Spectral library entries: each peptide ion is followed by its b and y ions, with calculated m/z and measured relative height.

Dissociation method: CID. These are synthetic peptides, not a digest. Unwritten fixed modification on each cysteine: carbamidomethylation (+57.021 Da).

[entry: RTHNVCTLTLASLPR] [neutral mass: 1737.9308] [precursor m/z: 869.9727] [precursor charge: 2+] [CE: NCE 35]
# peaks
1467.774 ... 100 = b13
1582.837 ... 89 = y14
1481.789 ... 70 = y13
741.398 ... 60 = y13²⁺
1267.658 ... 59 = b11
1131.619 ... 59 = y10
395.215 ... 54 = b3
634.332 ... 52 = b11²⁺
1344.730 ... 51 = y12
1230.688 ... 50 = y11
542.272 ... 50 = b9²⁺
757.457 ... 48 = y7
608.326 ... 47 = b5
982.489 ... 40 = b8
1564.826 ... 40 = b14
791.922 ... 39 = y14²⁺
971.588 ... 39 = y9
656.409 ... 35 = y6
543.325 ... 33 = y5
1083.536 ... 29 = b9
598.814 ... 29 = b10²⁺
1196.620 ... 28 = b10
1354.690 ... 24 = b12
272.172 ... 24 = y2
472.288 ... 23 = y4
677.848 ... 23 = b12²⁺
768.357 ... 21 = b6
491.748 ... 20 = b8²⁺
782.917 ... 18 = b14²⁺
385.256 ... 14 = y3
486.298 ... 14 = y9²⁺
734.390 ... 12 = b13²⁺
509.258 ... 11 = b4
566.313 ... 9 = y10²⁺
435.206 ... 9 = b7²⁺
379.232 ... 7 = y7²⁺
258.156 ... 5 = b2
870.541 ... 2 = y8
//

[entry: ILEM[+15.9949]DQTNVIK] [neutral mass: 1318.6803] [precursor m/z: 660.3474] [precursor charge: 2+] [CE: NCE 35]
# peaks
1093.519 ... 100 = y9
547.263 ... 84 = y9²⁺
964.477 ... 65 = y8
603.805 ... 63 = y10²⁺
817.441 ... 58 = y7
1060.498 ... 39 = b9
574.356 ... 38 = y5
1173.582 ... 32 = b10
260.197 ... 32 = y2
473.308 ... 30 = y4
702.414 ... 27 = y6
227.175 ... 21 = b2
618.280 ... 20 = b5
359.265 ... 14 = y3
503.253 ... 14 = b4
356.218 ... 13 = b3
746.339 ... 9 = b6
961.430 ... 8 = b8
847.387 ... 8 = b7
482.742 ... 6 = y8²⁺
1206.604 ... 5 = y10
//

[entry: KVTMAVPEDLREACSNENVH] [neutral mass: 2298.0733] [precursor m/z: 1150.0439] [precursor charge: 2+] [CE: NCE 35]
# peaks
1669.724 ... 100 = y14
1072.509 ... 87 = b19²⁺
1328.601 ... 62 = y11
630.364 ... 38 = b6
971.487 ... 37 = b9
1022.975 ... 18 = b18²⁺
1036.462 ... 16 = y18²⁺
1085.996 ... 11 = y19²⁺
1768.792 ... 10 = y15
612.274 ... 8 = y5
1443.628 ... 8 = y12
1930.900 ... 6 = b17
1440.752 ... 6 = b13
531.296 ... 6 = b5
835.365 ... 6 = y14²⁺
985.938 ... 6 = y17²⁺
1215.517 ... 5 = y10
1369.714 ... 5 = b12
1059.416 ... 5 = y9
859.336 ... 4 = y7
930.373 ... 4 = y8
1839.829 ... 4 = y16
1240.672 ... 4 = b11
856.460 ... 4 = b8
1084.571 ... 3 = b10
920.418 ... 3 = y16²⁺
965.953 ... 3 = b17²⁺
699.306 ... 3 = y6
1572.671 ... 2 = y13
1801.857 ... 2 = b16
1687.814 ... 2 = b15
1600.782 ... 2 = b14
369.188 ... 2 = y3
460.259 ... 1 = b4
901.432 ... 1 = b16²⁺
884.900 ... 1 = y15²⁺
664.804 ... 1 = y11²⁺
1970.870 ... 1 = y17
722.318 ... 1 = y12²⁺
498.231 ... 1 = y4
727.417 ... 1 = b7
844.411 ... 1 = b15²⁺
685.361 ... 1 = b12²⁺
720.879 ... 1 = b13²⁺
329.218 ... 1 = b3
608.262 ... 1 = y10²⁺
620.840 ... 1 = b11²⁺
//

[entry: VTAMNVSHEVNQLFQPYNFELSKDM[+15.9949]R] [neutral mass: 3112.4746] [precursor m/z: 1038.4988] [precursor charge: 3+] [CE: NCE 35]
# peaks
1396.671 ... 100 = b24²⁺
1415.662 ... 85 = y11
1249.592 ... 66 = y20²⁺
708.335 ... 60 = y11²⁺
1698.827 ... 41 = b15
1023.491 ... 28 = y16²⁺
655.812 ... 26 = b12²⁺
1423.700 ... 25 = b13
712.354 ... 24 = b13²⁺
1570.768 ... 23 = b14
1068.514 ... 22 = b10
966.470 ... 22 = y15²⁺
1356.148 ... 20 = y22²⁺
1137.547 ... 20 = y18²⁺
1206.076 ... 19 = y19²⁺
1299.126 ... 18 = y21²⁺
765.392 ... 17 = y6
894.435 ... 15 = y7
969.446 ... 15 = b9
845.898 ... 14 = y13²⁺
1310.616 ... 14 = b12
1543.721 ... 14 = y12
1155.546 ... 13 = y9
902.440 ... 13 = y14²⁺
652.308 ... 12 = y5
1182.557 ... 12 = b11
322.154 ... 11 = y2
840.403 ... 11 = b8
849.917 ... 11 = b15²⁺
772.364 ... 11 = y12²⁺
979.975 ... 10 = b17²⁺
1421.668 ... 10 = y23²⁺
1318.610 ... 9 = y10
898.443 ... 9 = b16²⁺
517.244 ... 8 = b5
1690.789 ... 8 = y13
703.344 ... 7 = b7
1073.025 ... 7 = y17²⁺
1110.531 ... 6 = b19²⁺
578.277 ... 6 = y9²⁺
565.276 ... 5 = y4
616.312 ... 5 = b6
591.782 ... 4 = b11²⁺
437.181 ... 4 = y3
1231.594 ... 3 = b21²⁺
1507.710 ... 3 = y25²⁺
485.227 ... 3 = b9²⁺
1041.503 ... 2 = y8
521.255 ... 2 = y8²⁺
1470.189 ... 2 = b25²⁺
1958.943 ... 2 = b17
403.201 ... 1 = b4
383.200 ... 1 = y6²⁺
1931.932 ... 1 = y15
1795.880 ... 1 = b16
1803.873 ... 1 = y14
//

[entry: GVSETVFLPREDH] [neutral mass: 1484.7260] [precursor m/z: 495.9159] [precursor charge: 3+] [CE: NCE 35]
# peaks
665.325 ... 100 = y11²⁺
665.836 ... 100 = b12²⁺
621.809 ... 8 = y10²⁺
557.288 ... 8 = y9²⁺
457.230 ... 7 = y7²⁺
383.696 ... 3 = y6²⁺
157.097 ... 3 = b2
506.764 ... 3 = y8²⁺
327.154 ... 2 = y5²⁺
474.219 ... 1 = b5
573.288 ... 1 = b6
720.356 ... 1 = b7
373.172 ... 1 = b4
244.129 ... 1 = b3
653.300 ... 1 = y5
156.077 ... 1 = y1
833.440 ... 1 = b8
766.384 ... 1 = y6
556.247 ... 1 = y4
271.104 ... 1 = y2
913.453 ... 1 = y7
400.146 ... 1 = y3
608.322 ... 1 = b11²⁺
543.801 ... 1 = b10²⁺
714.859 ... 1 = y12²⁺
1012.521 ... 1 = y8
1113.569 ... 1 = y9
136.055 ... 1 = y2²⁺
//

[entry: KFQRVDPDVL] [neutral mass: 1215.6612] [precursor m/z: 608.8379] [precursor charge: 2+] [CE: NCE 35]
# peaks
774.426 ... 100 = b6
543.291 ... 99 = b9²⁺
493.756 ... 53 = b8²⁺
443.250 ... 48 = y4
1088.573 ... 14 = y9
387.716 ... 7 = b6²⁺
659.399 ... 5 = b5
941.505 ... 5 = y8
986.505 ... 5 = b8
231.170 ... 4 = y2
436.243 ... 4 = b7²⁺
544.790 ... 2 = y9²⁺
560.330 ... 2 = b4
330.203 ... 2 = b5²⁺
558.277 ... 2 = y5
813.446 ... 1 = y7
1085.574 ... 1 = b9
276.171 ... 1 = b2
346.197 ... 1 = y3
871.478 ... 1 = b7
407.227 ... 1 = y7²⁺
404.229 ... 1 = b3
657.345 ... 1 = y6
//

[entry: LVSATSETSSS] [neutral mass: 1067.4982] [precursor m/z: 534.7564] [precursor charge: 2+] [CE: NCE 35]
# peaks
597.236 ... 100 = y6
472.277 ... 93 = b5
688.351 ... 79 = b7
856.353 ... 67 = y9
381.162 ... 57 = y4
963.463 ... 49 = b10
876.431 ... 48 = b9
789.399 ... 45 = b8
510.204 ... 37 = y5
559.309 ... 36 = b6
213.160 ... 33 = b2
698.284 ... 27 = y7
193.082 ... 21 = y2
280.114 ... 15 = y3
769.321 ... 15 = y8
300.192 ... 10 = b3
371.229 ... 9 = b4
955.421 ... 1 = y10
//

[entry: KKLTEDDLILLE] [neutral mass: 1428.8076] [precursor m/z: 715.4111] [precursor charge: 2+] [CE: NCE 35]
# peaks
641.884 ... 100 = b11²⁺
585.342 ... 47 = b10²⁺
1056.594 ... 23 = b9
1169.678 ... 22 = b10
528.800 ... 8 = b9²⁺
261.145 ... 6 = y2
943.509 ... 5 = b8
830.425 ... 4 = b7
830.451 ... 4 = y7
600.372 ... 4 = b5
600.397 ... 4 = y5
374.229 ... 4 = y3
1282.762 ... 1 = b11
471.329 ... 1 = b4
472.258 ... 1 = b8²⁺
370.281 ... 1 = b3
487.313 ... 1 = y4
1301.720 ... 1 = y11
1060.541 ... 1 = y9
651.364 ... 1 = y11²⁺
1173.625 ... 1 = y10
257.197 ... 1 = b2
959.493 ... 1 = y8
415.716 ... 1 = b7²⁺
358.203 ... 1 = b6²⁺
//